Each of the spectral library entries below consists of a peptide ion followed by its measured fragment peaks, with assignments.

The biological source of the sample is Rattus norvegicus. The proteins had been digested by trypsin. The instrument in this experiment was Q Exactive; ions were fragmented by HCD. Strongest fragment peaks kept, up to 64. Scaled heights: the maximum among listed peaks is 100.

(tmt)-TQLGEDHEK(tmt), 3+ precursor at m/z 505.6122
102.055 8 imm E
110.072 100 imm H
173.149 6
175.119 3
186.153 3
187.071 5 int(GE)
218.055 2
225.098 7 int(DH-CO)
230.170 34 intact tag
235.082 2
236.067 4
239.113 2 int(HE-CO)
248.181 2
253.093 9 int(DH)
267.108 5 int(HE)
303.223 2 a1
303.681 5
321.692 32 y3²⁺
326.684 2
331.218 12 b1
333.190 2
348.244 4
361.687 6
370.200 6 y4-H2O²⁺
376.275 51 y1
379.205 10 y4²⁺
401.089 2
401.114 3
415.250 3
431.281 6 a2
434.722 4 y5-H2O²⁺
441.265 3 b2-H2O
459.276 38 b2
463.233 2 y6-H2O²⁺
472.238 3 y6²⁺
482.755 7
487.307 9 y2-H2O
488.258 3
491.761 11
493.604 2
496.753 3 b7-H2O²⁺
499.609 11 prec-H2O³⁺
528.779 3 y7²⁺
544.365 7 a3
556.282 2
570.280 6 b8²⁺
572.360 14 b3
579.286 2
584.295 3 y8-NH3²⁺
629.381 19 b4
642.376 14 y3
671.846 4
680.357 4
680.855 5
730.429 9 a5
757.401 6 y4
758.424 16 b5
775.447 3
801.464 4
855.439 4 b6-H2O
856.430 3 b6-NH3
873.451 51 b6
925.455 3 y6-H2O
943.465 6 y6
Confidence: 99%

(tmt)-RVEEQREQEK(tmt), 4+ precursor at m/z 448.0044
101.071 15 imm Q
102.055 62 imm E
112.087 11 imm R-NH3
193.639 28 b1²⁺
199.652 62
230.170 80 intact tag
240.098 11
293.697 26
307.695 34 b3²⁺
343.199 22 b6³⁺
344.249 13
358.218 39
369.244 28
372.216 38 b4²⁺
376.275 97 y1
376.882 19
380.729 14
386.214 12 b7³⁺
422.247 16
427.240 14 b5-H2O²⁺
434.903 17
436.245 35 b5²⁺
440.318 13
443.749 12 prec-NH3⁴⁺
444.758 26
459.763 13 y5²⁺
462.581 18
468.313 33 b2-NH3
471.914 18 b9³⁺
477.917 100
487.307 24 y2-H2O
491.784 28
493.284 21
505.318 54 y2
505.782 42 b6-NH3²⁺
514.941 16
515.279 23 y6-NH3²⁺
520.616 30
523.793 52 y6²⁺
538.620 18
538.953 24
539.623 25
544.295 40
544.628 61
545.298 80
556.305 21
564.972 15
570.304 37 b7-NH3²⁺
578.817 30 b7²⁺
579.311 20 y7-H2O²⁺
588.314 41 y7²⁺
597.355 20 b3-NH3
598.337 11
616.350 27 y3-NH3
620.335 14
633.376 15 y3
634.332 19 b8-NH3²⁺
643.830 13 y8-H2O²⁺
652.835 20 y8²⁺
698.853 11 b9-NH3²⁺
702.369 14 y9²⁺
707.365 11 b9²⁺
716.373 14
762.420 11 y4
Confidence: 99%